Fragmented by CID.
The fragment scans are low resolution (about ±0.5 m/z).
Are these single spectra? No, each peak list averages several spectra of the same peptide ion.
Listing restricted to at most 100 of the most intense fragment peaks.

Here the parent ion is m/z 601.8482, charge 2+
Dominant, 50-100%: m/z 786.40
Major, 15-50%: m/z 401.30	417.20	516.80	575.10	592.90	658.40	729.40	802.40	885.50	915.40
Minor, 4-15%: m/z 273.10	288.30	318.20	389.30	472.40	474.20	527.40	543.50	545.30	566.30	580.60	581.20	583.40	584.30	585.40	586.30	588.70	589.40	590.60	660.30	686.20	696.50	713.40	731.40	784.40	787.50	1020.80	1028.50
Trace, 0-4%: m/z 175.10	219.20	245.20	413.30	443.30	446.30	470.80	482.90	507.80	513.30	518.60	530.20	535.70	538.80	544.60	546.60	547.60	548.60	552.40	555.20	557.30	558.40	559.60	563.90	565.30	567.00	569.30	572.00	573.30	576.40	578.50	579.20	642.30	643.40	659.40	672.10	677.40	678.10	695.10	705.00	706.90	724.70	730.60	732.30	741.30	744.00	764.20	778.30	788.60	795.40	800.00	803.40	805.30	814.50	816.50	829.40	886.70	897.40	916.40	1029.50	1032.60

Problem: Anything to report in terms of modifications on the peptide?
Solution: Negative.

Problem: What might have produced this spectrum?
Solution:
- GLFVGADAAILR (very strong)

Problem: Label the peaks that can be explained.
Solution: 175.10 [y1]; 288.30 [y2]; 401.30 [y3]; 472.40 [y4]; 543.50 [y5]; 658.40 [y6]; 729.40 [y7]; 786.40 [y8]; 885.50 [y9]; 1032.60 [y10]; 516.80 [y10++]; 318.20 [b3]; 417.20 [b4]; 474.20 [b5]; 545.30 [b6]; 660.30 [b7]; 731.40 [b8]; 802.40 [b9]; 915.40 [b10]; 1028.50 [b11]; 642.30 [b7-H2O]; 713.40 [b8-H2O]; 784.40 [b9-H2O]; 897.40 [b10-H2O]; 389.30 [a4]; 446.30 [a5]; 592.90 [prec-H2O++]; 544.60 [y5 iso1]; 659.40 [y6 iso1]; 730.60 [y7 iso1]; 732.30 [b8 iso1]; 787.50 [y8 iso1]; 803.40 [b9 iso1]; 916.40 [b10 iso1]; 1029.50 [b11 iso1]

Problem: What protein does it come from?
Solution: Mitochondrial oxaloacetate transport protein (oac1, Q9UTN1), residues 189 to 200.

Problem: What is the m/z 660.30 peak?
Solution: At m/z 660.30 the ion is b7, which denotes the first 7 residues (GLFVGAD), charge 1+.